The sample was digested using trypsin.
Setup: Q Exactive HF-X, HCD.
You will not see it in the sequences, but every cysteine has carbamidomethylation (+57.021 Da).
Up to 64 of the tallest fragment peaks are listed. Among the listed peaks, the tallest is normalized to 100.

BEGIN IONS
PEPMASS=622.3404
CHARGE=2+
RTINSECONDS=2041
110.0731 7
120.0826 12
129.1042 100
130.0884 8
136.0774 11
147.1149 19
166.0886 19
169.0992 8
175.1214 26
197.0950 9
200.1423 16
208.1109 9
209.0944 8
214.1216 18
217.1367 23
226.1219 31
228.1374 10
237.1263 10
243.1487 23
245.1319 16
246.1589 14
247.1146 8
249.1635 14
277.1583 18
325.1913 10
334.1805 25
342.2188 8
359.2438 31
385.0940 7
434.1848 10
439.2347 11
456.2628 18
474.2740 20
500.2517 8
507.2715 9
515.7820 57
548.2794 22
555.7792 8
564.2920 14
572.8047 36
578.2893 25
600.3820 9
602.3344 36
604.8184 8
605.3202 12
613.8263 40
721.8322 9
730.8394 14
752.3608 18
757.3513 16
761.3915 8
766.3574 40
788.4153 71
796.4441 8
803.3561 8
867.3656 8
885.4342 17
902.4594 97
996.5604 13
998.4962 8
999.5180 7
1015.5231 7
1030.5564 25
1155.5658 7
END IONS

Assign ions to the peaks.
y1 at 175.12, y2 at 246.16, y3 at 359.24, y4 at 474.27, y5 at 602.33, y6 at 788.42, y7 at 902.46, y8 at 1030.56, y8^2+ at 515.78, y9^2+ at 572.80, b2 at 214.12, b3 at 342.22, b4 at 456.26, b7 at 885.43, y8-NH3^2+ at 507.27, y9-NH3^2+ at 564.29, b2-NH3 at 197.10, b3-NH3 at 325.19, b4-NH3 at 439.23, parent-NH3^2+ at 613.83, internal NK at 243.15

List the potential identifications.
VNKNWQDIAR
Confidence: confident
Also possible: -

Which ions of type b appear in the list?
b2, b3, b4 and b7.

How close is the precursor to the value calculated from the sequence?
The expected m/z is 622.3307, making the error +15.5 ppm.

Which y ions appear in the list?
y1, y2, y3, y4, y5, y6, y7, y8 and y9.